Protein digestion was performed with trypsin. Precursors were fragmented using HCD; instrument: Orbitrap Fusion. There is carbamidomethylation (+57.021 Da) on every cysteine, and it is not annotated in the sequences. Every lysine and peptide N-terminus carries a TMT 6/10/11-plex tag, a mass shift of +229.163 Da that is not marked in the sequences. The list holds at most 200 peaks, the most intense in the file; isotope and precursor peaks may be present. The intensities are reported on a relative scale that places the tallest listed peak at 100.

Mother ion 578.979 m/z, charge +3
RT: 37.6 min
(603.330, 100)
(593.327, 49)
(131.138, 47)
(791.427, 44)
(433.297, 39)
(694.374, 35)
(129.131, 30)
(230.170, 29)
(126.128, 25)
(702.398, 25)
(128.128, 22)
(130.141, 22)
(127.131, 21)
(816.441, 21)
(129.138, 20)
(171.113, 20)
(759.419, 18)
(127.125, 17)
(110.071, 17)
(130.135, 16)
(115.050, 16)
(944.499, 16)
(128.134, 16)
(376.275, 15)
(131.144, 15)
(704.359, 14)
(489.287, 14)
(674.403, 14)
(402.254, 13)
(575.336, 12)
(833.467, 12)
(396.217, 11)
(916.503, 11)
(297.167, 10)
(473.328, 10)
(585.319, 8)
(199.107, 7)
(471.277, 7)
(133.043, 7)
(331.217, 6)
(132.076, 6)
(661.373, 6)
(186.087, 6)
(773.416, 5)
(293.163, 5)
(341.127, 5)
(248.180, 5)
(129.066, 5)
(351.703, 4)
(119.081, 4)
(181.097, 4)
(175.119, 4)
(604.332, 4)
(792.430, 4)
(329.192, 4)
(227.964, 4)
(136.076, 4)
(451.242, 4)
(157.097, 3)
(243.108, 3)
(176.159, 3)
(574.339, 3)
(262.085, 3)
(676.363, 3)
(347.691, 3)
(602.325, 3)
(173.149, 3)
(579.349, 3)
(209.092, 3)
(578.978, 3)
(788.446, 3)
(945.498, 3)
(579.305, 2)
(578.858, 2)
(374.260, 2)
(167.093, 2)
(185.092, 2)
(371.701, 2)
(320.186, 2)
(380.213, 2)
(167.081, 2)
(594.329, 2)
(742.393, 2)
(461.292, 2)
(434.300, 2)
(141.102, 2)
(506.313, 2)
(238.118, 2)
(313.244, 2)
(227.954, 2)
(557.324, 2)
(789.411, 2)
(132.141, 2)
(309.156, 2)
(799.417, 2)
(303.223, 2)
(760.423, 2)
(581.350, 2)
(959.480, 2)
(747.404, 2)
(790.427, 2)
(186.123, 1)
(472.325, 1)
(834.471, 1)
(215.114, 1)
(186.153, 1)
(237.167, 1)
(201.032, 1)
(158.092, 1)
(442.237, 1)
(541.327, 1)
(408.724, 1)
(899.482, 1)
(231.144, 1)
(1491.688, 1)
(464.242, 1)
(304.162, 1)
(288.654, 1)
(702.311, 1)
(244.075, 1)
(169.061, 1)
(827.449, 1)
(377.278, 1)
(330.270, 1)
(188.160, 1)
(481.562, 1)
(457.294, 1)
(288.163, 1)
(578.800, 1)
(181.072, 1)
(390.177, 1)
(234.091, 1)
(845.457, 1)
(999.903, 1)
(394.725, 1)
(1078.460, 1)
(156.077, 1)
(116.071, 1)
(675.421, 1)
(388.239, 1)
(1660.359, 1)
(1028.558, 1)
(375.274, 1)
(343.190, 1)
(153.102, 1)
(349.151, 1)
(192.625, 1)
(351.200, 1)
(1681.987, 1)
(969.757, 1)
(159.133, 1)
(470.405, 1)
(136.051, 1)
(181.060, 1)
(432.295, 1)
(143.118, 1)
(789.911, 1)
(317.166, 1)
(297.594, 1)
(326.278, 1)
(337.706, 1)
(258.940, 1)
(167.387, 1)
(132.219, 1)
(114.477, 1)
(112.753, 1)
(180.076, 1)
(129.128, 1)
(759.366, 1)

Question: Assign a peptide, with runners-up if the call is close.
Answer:
1. TASNVGGQPTCGK (confidence 0.99)

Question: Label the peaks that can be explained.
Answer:
115.05  internal-GG
126.13  reporter
127.13  reporter
127.13  reporter
128.13  reporter
128.13  reporter
129.13  reporter
129.13  reporter
129.14  reporter
130.14  reporter
130.14  reporter
131.14  reporter
131.14  reporter
132.14  reporter M+1
133.04  imm. C(cam)
157.10  internal-VG
158.09  internal-GQ-CO
171.11  internal-PT-CO
181.10  internal-PT-H2O
186.09  internal-GQ
199.11  internal-PT
230.17  tag ion
234.09  internal-TC-CO
243.11  internal-GGQ
244.08  internal-TC-H2O
262.09  internal-TC
288.65  y3-NH3++
297.17  y3++
303.22  a1+
331.22  b1+
347.69  y4++
374.26  a2+
376.28  y1+
377.28  y1+ M+1
396.22  y5++
402.25  b2+
433.30  y2+
434.30  y2+ M+1
451.24  y6-H2O++
461.29  a3+
471.28  b3-H2O+
489.29  b3+
575.34  a4+
578.98  parent+++
585.32  b4-H2O+
593.33  y3+
594.33  y3+ M+1
603.33  b4+
604.33  b4+ M+1
674.40  a5+
676.36  y4-H2O+
694.37  y4+
702.40  b5+
742.39  b6-NH3+
759.42  b6+
760.42  b6+ M+1
773.42  y5-H2O+
788.45  a7+
791.43  y5+
792.43  y5+ M+1
799.42  b7-NH3+
816.44  b7+
916.50  a8+
944.50  b8+
945.50  b8+ M+1
959.48  y7-NH3+

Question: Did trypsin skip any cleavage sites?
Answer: Missed cleavages: none.

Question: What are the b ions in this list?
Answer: b1, b2, b3, b4, b5, b6, b7 and b8.